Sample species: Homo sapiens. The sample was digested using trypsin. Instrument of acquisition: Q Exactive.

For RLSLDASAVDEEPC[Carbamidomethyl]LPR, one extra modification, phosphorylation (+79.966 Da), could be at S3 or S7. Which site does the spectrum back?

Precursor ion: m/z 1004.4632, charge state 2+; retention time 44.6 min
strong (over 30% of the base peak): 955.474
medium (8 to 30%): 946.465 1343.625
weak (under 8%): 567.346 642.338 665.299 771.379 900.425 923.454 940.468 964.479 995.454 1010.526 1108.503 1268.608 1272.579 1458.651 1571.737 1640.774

S3 is the modified position, so the peptide reads RLS[Phospho]LDASAVDEEPC[Carbamidomethyl]LPR. Ion evidence (y12 at 1343.625, y13 at 1458.651 and y14 at 1571.737) fits S3, not S7.

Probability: 99%
Annotated peaks: 955.474 prec-H3PO4++; 1343.625 y12; 900.425 y7; 642.338 y5; 1268.608 b12-H3PO4; 1010.526 b10-H3PO4; 1571.737 y14; 1458.651 y13; 1272.579 y11; 995.454 prec-H2O++; 771.379 y6; 1108.503 b10; 665.299 b5